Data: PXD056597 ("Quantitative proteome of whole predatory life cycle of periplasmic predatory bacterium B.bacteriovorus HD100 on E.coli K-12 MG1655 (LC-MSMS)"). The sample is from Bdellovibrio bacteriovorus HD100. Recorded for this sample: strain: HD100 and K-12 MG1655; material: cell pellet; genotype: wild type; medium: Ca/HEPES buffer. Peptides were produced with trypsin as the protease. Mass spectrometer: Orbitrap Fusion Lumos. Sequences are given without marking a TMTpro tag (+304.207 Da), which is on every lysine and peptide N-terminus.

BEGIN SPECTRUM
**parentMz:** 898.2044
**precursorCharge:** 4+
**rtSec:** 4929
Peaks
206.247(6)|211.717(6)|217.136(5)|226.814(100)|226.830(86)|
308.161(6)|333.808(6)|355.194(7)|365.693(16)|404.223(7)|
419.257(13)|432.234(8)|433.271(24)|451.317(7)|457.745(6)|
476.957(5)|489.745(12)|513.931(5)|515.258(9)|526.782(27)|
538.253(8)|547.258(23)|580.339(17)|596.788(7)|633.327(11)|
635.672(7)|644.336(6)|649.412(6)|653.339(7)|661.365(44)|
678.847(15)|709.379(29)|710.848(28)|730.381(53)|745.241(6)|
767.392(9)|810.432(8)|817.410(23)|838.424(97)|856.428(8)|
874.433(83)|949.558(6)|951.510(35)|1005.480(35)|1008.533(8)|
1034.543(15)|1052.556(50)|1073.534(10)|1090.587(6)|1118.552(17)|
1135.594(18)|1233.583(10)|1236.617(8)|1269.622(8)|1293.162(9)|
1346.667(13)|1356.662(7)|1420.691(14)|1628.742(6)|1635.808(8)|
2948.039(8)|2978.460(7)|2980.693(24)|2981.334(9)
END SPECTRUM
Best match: QFEEITPGM(+15.99)EKDDVLDLMGSPTQTQR
Assignment confidence: 0.99
Other candidates: none in contention
Modifications: oxidation on M9; Formula: C141[13C]14H251N35[15N]4O53S2; Error: -1.4 ppm; Matched intensity: 50%; Cleavages seen: 15 of 25; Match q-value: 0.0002; Species: Bdellovibrio bacteriovorus; Observed mass: 3588.788 Da; Residues the ladder does not order: P7-V14, T22-Q23, T24-R26
Identified fragments:
838.424	b4
874.433	y8
730.381	y6
1052.556	b6
1005.480	y9
951.510	b5
709.379	b3
433.271	b1
817.410	y7
1118.552	y10
580.339	b2
365.693	y6(2+)
1034.543	b6-H2O
1346.667	y12
633.327	y5
1233.583	y11
515.258	y4-NH3
1293.162	b17(2+)
1236.617	b16(2+)
856.428	y8-H2O
1269.622	y20(2+)
1635.808	b24-NH3(2+)
810.432	a4
404.223	y3
308.161	y5-H2O(2+)